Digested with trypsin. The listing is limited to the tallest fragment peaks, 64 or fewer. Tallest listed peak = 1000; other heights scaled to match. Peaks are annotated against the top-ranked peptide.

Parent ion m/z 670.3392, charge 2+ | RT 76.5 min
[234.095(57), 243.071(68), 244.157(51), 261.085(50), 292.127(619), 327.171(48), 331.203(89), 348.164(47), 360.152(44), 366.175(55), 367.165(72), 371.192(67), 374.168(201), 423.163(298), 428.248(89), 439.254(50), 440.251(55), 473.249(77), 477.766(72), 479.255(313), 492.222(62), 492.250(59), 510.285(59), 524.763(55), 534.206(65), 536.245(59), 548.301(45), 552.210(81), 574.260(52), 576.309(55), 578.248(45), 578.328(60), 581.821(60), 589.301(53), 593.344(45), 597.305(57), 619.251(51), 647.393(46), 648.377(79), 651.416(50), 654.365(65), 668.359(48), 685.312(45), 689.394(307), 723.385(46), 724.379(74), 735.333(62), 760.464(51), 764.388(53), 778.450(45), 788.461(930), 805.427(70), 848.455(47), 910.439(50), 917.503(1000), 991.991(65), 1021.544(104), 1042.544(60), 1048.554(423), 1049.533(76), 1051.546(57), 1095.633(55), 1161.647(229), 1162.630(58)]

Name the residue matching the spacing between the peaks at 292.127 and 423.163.
Spacing 131.036 -> methionine (M), residue mass 131.040.

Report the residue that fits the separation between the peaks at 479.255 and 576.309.
The step is 97.054; proline (P) has residue mass 97.053 and matches it.

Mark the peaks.
292.127 y2 +LC[Carbamidomethyl]; 423.163 y3 +M; 552.210 y4 +E; 479.255 b4; 576.309 b5 +P; 689.394 b6 +L; 788.461 b7 +V; 917.503 b8 +E; 1048.554 b9 +M; 1161.647 b10 +L; 534.206 y4-H2O; 760.464 a7; 366.175 HID internal; 439.254 IDPL internal

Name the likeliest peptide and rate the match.
* IHIDPLVEMLC[Carbamidomethyl] (0.99)

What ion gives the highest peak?
Identity of m/z 917.503: b8 - the first 8 residues (IHIDPLVE), charge 1+.

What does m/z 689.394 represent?
m/z 689.394, ion b6, the first 6 residues (IHIDPL), charge 1+.

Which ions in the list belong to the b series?
b4, b5, b6, b7, b8, b9 and b10.